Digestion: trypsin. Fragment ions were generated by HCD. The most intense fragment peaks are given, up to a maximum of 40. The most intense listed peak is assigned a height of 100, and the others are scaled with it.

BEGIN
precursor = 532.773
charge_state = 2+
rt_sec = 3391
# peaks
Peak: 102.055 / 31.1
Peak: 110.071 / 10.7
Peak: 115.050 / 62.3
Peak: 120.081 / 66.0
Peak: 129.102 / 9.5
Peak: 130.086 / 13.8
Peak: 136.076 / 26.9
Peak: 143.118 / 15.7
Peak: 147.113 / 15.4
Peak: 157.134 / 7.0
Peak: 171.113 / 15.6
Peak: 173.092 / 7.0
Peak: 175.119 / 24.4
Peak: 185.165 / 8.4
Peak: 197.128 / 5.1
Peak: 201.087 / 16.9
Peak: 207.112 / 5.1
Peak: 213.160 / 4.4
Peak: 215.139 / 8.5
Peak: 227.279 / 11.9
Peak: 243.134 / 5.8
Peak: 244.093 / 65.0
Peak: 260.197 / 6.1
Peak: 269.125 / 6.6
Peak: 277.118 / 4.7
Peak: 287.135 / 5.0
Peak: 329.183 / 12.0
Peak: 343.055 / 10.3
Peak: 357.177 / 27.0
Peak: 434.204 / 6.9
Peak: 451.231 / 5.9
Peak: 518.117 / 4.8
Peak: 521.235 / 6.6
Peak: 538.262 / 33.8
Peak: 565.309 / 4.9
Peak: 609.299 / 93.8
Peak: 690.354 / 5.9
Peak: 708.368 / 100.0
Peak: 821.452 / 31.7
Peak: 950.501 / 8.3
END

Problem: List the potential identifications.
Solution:
- (+43.01)-AEIVASFER (90%)

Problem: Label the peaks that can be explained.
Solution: 102.055: E immonium | 115.050: b1 | 120.081: F immonium | 143.118: int VA-28 | 171.113: int VA | 175.119: y1 | 185.165: int IV-28 | 213.160: int IV | 215.139: int EI-28 | 243.134: int EI | 244.093: b2 | 277.118: int FE | 287.135: y2-17 | 329.183: a3 | 357.177: b3 | 434.204: y3-17 | 451.231: y3 | 521.235: y4-17 | 538.262: y4 | 609.299: y5 | 690.354: y6-18 | 708.368: y6 | 821.452: y7 | 950.501: y8

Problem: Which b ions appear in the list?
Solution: b1, b2 and b3.

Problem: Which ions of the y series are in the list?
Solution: y1, y3, y4, y5, y6, y7 and y8.